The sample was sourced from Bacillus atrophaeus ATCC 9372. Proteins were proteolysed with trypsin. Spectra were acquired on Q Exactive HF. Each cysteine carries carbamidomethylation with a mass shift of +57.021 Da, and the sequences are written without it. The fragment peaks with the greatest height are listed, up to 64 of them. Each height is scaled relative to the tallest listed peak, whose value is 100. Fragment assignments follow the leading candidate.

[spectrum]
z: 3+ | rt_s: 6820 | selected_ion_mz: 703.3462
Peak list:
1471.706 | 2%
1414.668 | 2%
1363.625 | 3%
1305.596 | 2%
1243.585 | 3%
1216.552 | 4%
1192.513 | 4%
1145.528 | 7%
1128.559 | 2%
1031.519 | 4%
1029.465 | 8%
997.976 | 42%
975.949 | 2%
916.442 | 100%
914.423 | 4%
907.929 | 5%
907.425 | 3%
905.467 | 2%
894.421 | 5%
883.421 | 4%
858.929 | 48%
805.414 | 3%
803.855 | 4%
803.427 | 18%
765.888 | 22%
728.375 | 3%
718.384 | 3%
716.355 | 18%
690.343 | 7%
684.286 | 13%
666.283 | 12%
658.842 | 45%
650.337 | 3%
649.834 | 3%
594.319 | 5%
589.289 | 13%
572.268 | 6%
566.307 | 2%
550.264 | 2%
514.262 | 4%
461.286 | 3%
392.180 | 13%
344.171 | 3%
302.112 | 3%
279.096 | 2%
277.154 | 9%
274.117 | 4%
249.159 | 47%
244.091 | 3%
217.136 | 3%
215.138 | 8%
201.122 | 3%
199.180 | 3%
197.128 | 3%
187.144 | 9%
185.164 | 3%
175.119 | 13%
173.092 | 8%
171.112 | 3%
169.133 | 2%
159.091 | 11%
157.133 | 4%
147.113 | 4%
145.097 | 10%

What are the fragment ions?
175.119: y1, 589.289: y4, 690.343: y5, 803.427: y6, 594.319: y9++, 658.842: y10++, 716.355: y11++, 765.888: y12++, 858.929: y13++, 916.442: y14++, 997.976: y15++, 277.154: b2, 392.180: b3, 1305.596: b10, 344.171: y2-NH3, 572.268: y4-NH3, 649.834: y10-H2O++, 650.337: y10-NH3++, 1414.668: y11-NH3, 907.425: y14-H2O++, 907.929: y14-NH3++, 249.159: a2, 187.144: internal IT-CO, 197.128: internal IT-H2O, 215.138: internal IT, 274.117: internal DW-CO, 279.096: internal YD, 302.112: internal DW, 514.262: internal DERL, 159.091: immonium W

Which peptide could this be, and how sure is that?
  IYDWVDERLDITPMWR (0.99)